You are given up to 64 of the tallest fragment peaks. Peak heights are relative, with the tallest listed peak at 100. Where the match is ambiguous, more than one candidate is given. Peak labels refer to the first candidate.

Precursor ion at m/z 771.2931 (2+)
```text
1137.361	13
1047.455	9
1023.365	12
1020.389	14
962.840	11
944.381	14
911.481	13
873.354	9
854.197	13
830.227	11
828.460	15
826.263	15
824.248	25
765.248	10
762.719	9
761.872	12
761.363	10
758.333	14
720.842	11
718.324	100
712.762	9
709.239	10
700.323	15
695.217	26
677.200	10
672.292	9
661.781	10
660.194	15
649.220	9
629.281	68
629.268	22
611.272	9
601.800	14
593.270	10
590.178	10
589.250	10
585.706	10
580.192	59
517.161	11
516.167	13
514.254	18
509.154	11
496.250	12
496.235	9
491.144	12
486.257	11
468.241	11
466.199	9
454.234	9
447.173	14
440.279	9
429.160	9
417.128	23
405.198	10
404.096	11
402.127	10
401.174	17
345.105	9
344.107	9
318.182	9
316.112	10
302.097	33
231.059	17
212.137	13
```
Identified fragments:
m/z 405.198: y4
m/z 718.324: y7
m/z 302.097: b3
m/z 417.128: b4
m/z 580.192: b5
m/z 695.217: b6
m/z 824.248: b7
m/z 700.323: y7-H2O
m/z 944.381: y9-H2O
m/z 677.200: b6-H2O
m/z 509.154: int DDDY
m/z 514.254: int PTDSL
m/z 629.281: int PTDSLD
Leading candidate: ADDDYDEPTDSLDA
Probability correct: 90%
Mods: none
Molecular formula: C62H88N14O32
Theoretical neutral mass: 1540.5689 Da
Precursor mass error: +1.8 ppm
Share of listed intensity explained: 41%
Order not shown by the fragments: A1-D3, P8-D10, S11-A14

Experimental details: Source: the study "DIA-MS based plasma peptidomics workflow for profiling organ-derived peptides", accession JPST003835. Species of origin: Mus musculus. Conditions of this sample: material: plasma; extract: endogenous peptide extract. There was no protease digestion in this experiment. The instrument used was timsTOF HT.